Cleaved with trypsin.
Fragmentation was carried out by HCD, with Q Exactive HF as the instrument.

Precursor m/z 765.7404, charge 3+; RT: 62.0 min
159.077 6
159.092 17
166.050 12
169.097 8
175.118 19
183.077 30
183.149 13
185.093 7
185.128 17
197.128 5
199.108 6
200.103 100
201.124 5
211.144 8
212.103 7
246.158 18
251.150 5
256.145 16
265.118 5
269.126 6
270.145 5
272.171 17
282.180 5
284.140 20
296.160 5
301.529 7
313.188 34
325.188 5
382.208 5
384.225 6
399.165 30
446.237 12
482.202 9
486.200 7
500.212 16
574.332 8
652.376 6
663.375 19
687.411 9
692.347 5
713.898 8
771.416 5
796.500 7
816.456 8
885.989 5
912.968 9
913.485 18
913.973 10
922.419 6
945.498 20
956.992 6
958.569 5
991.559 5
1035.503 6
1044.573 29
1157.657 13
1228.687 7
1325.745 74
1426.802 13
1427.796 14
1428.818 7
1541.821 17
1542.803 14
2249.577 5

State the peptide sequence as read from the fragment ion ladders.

A neutral mass of 2294.199 Da follows from the precursor at m/z 765.7404 with charge 3+.

Stepping through the y ions from the C-terminus, beginning from water plus a proton (19.018):
y1 175.118: +156.100 = R
y2 246.158: +71.040 = A
y4 446.237: +200.079 = a gap that may be A + E (this step gives no order)
y5 574.332: +128.095 = K
y6 687.411: +113.079 = L/I
y7 816.456: +129.045 = E
y8 945.498: +129.042 = E
y9 1044.573: +99.075 = V
y10 1157.657: +113.084 = L/I
y11 1228.687: +71.030 = A
y12 1325.745: +97.058 = P
y13 1426.802: +101.057 = T
y14 1541.821: +115.019 = D
Last y ion to whole peptide (MH+): 753.39 = a stretch that the mass alone does not identify

The b series goes from the N-terminus, and its starting value is a proton (1.007):
b2 200.103: +199.096 = a gap that may be A + Q (this step gives no order)
b3 313.188: +113.085 = L/I
b4 384.225: +71.037 = A

Between the cleavages of b 384.225 and y 1541.821, by the precursor mass: 370.17 = a stretch that the mass alone does not identify

That gives {199.096}LA{370.17}DTPALVEELK{200.079}AR; these steps do not settle the rest. I and L are not distinguished.

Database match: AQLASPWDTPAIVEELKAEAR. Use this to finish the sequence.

- AQ: calculated 199.096, observed 199.096
- SPW: calculated 370.164, observed 370.17
- AE: calculated 200.080, observed 200.079
The peptide's calculated mass is 2294.191 Da.

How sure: very high
Peak assignments: 159.077 -> int(AS); 159.092 -> W immonium; 169.097 -> int(PA); 175.118 -> y_1+; 183.077 -> b_2-NH3+; 185.093 -> int(SP); 185.128 -> int(LA); 199.108 -> int(TP); 200.103 -> b_2+; 246.158 -> y_2+; 256.145 -> int(PW-CO); 270.145 -> int(TPA); 282.180 -> int(PAI); 284.140 -> int(PW); 296.160 -> b_3-NH3+; 313.188 -> b_3+; 384.225 -> b_4+; 399.165 -> int(PWD); 446.237 -> y_4+; 486.200 -> int(SPWD); 500.212 -> int(PWDT); 574.332 -> y_5+; 663.375 -> y_12++; 687.411 -> y_6+; 713.898 -> y_13++; 771.416 -> y_14++; 816.456 -> y_7+; 912.968 -> y_16++; 945.498 -> y_8+; 1044.573 -> y_9+; 1157.657 -> y_10+; 1228.687 -> y_11+; 1325.745 -> y_12+; 1426.802 -> y_13+; 1427.796 -> y_13+ isotope; 1541.821 -> y_14+